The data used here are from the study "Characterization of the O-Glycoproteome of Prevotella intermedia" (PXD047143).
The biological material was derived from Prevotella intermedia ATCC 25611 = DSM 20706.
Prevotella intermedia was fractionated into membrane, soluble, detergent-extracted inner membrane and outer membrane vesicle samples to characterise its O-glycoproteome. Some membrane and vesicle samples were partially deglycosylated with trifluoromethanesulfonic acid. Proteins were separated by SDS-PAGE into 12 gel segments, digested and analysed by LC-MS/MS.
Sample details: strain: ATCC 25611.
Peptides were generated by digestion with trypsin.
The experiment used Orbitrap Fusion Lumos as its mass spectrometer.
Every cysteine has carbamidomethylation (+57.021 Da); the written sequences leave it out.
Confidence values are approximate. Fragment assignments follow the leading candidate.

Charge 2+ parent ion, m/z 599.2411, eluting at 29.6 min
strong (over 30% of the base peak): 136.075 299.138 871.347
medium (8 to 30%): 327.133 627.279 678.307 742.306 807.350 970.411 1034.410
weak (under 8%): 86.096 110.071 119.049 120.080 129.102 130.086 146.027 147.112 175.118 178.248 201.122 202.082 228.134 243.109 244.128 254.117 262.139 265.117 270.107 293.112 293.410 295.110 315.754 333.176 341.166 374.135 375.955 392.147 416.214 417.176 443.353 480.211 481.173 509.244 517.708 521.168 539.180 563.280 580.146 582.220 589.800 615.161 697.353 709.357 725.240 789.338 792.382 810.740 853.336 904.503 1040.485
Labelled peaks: 147.112 [y1 +K], 262.139 [y2 +D], 333.176 [y3 +A], 480.211 [y4 +M[Oxidation]], 627.279 [y5 +F], 742.306 [y6 +D], 871.347 [y7 +E], 1034.410 [y8 +Y], 517.708 [y8^2], 327.133 [b2 +YY], 129.102 [y1-H2O], 130.086 [y1-NH3], 244.128 [y2-H2O], 416.214 [y4-CH4SO], 563.280 [y5-CH4SO], 678.307 [y6-CH4SO], 807.350 [y7-CH4SO], 853.336 [y7-H2O], 970.411 [y8-CH4SO], 299.138 [a2], 265.117 [int. YE-CO], 293.112 [int. YE], 295.110 [int. FM[Oxidation]], 374.135 [int. EDF-H2O], 392.147 [int. EDF], 481.173 [int. DFM[Oxidation]A], 539.180 [int. EDFM[Oxidation]], 120.080 [F immonium], 136.075 [Y immonium]
Hits: {"YYEDFM[Oxidation]ADK": 0.99}
Monoisotopic mass: 1196.4696 Da | Precursor error: -1.6 ppm | Share of listed intensity explained: 86% | Precursor neutral mass: 1196.468 Da | Residues whose order the peaks leave open: none